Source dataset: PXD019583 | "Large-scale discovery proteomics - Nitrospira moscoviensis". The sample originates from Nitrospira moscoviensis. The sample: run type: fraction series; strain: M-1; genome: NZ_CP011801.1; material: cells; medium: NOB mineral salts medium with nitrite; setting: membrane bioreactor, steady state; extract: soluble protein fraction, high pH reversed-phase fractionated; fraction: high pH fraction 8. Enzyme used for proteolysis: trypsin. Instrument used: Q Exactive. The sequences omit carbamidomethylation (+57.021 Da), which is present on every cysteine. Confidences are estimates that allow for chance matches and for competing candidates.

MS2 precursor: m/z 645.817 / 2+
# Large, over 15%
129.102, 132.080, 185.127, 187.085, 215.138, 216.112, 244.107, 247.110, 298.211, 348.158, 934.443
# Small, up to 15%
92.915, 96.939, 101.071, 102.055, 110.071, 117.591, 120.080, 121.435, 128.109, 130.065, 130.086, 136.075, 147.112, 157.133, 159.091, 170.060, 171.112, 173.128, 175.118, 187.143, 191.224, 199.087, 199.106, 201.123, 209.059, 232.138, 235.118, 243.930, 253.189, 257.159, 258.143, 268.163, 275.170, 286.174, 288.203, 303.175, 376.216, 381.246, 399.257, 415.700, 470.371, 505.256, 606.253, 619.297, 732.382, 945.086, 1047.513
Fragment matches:
147.112 → y1
275.170 → y2
376.216 → y3
505.256 → y4
619.297 → y5
732.382 → y6
934.443 → y8
1047.513 → y9
244.107 → b2
129.102 → y1-H2O
130.086 → y1-NH3
257.159 → y2-H2O
258.143 → y2-NH3
415.700 → y7-NH3^2+
216.112 → a2
101.071 → imm(Q)
102.055 → imm(E)
159.091 → imm(W)
Call: GWISDINETQK - firm, 98%
Modifications: none
Molecular formula: C56H87N15O20
Theoretical neutral mass: 1289.6252 Da
Taxon: Nitrospira moscoviensis
Order not shown by the fragments: G1-W2, S4-D5